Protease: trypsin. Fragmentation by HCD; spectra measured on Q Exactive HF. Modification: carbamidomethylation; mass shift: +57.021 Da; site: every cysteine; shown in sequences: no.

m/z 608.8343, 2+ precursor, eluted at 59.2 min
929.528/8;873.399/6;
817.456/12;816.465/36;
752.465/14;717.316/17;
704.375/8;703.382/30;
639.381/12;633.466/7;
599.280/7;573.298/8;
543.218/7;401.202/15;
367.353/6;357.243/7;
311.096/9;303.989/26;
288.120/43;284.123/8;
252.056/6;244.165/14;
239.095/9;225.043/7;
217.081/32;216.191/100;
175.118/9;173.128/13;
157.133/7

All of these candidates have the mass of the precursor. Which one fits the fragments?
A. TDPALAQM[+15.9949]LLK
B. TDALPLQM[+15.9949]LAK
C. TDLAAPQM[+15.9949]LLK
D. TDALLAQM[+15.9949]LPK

It's D: TDALLAQM[+15.9949]LPK. Matched fragment ions of the b and y series: 1 for A, 4 for B, 3 for C and 6 for D.

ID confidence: secure, 99%
Interpreted peaks: 217.081 (b2), 244.165 (y2), 288.120 (b3), 401.202 (b4), 639.381 (y6-CH4SO), 703.382 (y6), 752.465 (y7-CH4SO), 816.465 (y7)